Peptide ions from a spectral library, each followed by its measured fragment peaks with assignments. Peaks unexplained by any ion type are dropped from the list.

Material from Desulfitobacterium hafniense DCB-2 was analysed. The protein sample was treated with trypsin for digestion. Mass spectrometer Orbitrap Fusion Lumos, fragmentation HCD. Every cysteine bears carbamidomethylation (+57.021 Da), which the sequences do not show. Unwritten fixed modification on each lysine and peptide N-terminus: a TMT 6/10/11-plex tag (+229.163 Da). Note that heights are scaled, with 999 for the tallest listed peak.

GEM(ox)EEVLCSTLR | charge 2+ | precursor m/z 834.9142
133.043:48 immonium C(cam)
158.093:60 y1-NH3
175.120:224 y1
230.171:182 tag ion
271.177:61 y2-NH3
287.193:66 b1
388.241:204 a2
416.236:146 b2
476.285:58 y4
499.274:48 b3-CH4SO
628.317:110 b4-CH4SO
636.315:48 y5
749.400:67 y6
757.359:319 b5-CH4SO
802.914:999 precursor-CH4SO++
821.358:90 b5
848.469:126 y7
856.428:300 b6-CH4SO
920.426:71 b6
969.513:181 b7-CH4SO
977.511:118 y8
1088.543:46 y9-H2O
1106.554:120 y9
1129.543:52 b8-CH4SO
1189.591:145 y10-CH4SO
Probability correct: 99%

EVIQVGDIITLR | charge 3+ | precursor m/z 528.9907
101.071:136 immonium Q
158.093:50 y1-NH3
175.120:257 y1
187.145:70 internal IT-CO
215.140:73 internal IT
230.171:93 tag ion
242.151:60 internal IQ
271.177:99 y2-NH3
272.125:63 internal VGD
286.141:67 internal GDI
288.204:55 y2
331.219:57 a1
359.214:349 b1
372.226:76 y3-NH3
389.252:214 y3
430.288:262 a2
458.283:999 b2
502.336:380 y4
543.373:489 a3
571.367:819 b3
615.421:337 y5
671.431:81 a4
699.426:555 b4
730.447:163 y6
787.469:582 y7
886.538:246 y8
953.517:48 b7-NH3
970.543:139 b7
997.572:36 y9-NH3
Probability correct: 99%

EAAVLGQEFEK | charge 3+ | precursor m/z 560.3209
101.071:32 immonium Q
102.055:28 immonium E
120.081:158 immonium F
171.114:35 internal AV
186.088:107 internal GQ
230.171:160 tag ion
258.110:33 internal QE
299.173:34 internal LGQ
315.132:33 internal GQE
359.215:77 b1
376.278:449 y1
402.258:29 a2
430.253:173 b2
473.295:76 a3
487.311:101 y2-H2O
501.290:743 b3
505.322:515 y2
572.365:105 a4
600.359:999 b4
652.391:380 y3
713.445:243 b5
763.424:51 y4-H2O
770.466:133 b6
781.435:144 y4
898.526:46 b7
966.516:29 y6
Probability correct: 99%

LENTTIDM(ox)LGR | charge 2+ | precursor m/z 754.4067
158.093:94 y1-NH3
175.120:158 y1
215.115:81 y2-NH3
230.171:514 tag ion
315.261:173 a1
343.256:220 b1
345.226:65 y3
428.263:504 y4-CH4SO
444.304:83 a2
472.299:156 b2
586.343:117 b3
722.407:999 precursor-CH4SO++
770.429:71 b5-H2O
788.438:199 b5
873.528:61 a6
901.523:75 b6
972.515:145 y9-CH4SO
988.555:83 a7
1016.550:451 b7
1099.588:80 b8-CH4SO
1101.557:175 y10-CH4SO
Probability correct: 99%

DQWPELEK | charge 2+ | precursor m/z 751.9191
199.109:45 internal PE-CO
227.104:118 internal PE
230.171:708 tag ion
340.188:51 internal PEL
345.199:658 b1
376.278:341 y1
445.263:370 a2
469.231:54 internal PELE
473.258:908 b2
505.321:200 y2
618.406:253 y3
631.343:546 a3
659.338:399 b3
747.448:99 y4
844.502:999 y5
857.440:70 a5
885.435:204 b5
998.519:88 b6
1030.581:146 y6
1127.562:99 b7
1141.615:79 y7-NH3
1158.640:72 y7
Probability correct: 99%

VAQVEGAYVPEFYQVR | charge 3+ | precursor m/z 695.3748
102.055:41 immonium E
136.076:566 immonium Y
175.120:109 y1
199.109:112 internal PE-CO
227.104:178 internal PE
230.171:84 tag ion
286.141:38 internal VEG
292.131:58 internal YQ
301.245:41 a1
329.240:90 b1
374.173:140 internal PEF
400.278:127 b2
439.200:38 internal FYQ
469.742:44 y7++
500.342:44 a3
528.337:545 b3
537.237:36 internal PEFY
565.312:69 y4
599.411:43 a4
627.406:276 b4
665.296:47 internal PEFYQ
712.381:272 y5
756.449:152 b5
813.470:500 b6
841.423:169 y6
856.513:177 a7
884.508:695 b7
921.451:60 y7-NH3
938.476:999 y7
1019.576:66 a8
1037.545:95 y8
1047.572:199 b8
1200.609:55 y9
Probability correct: 99%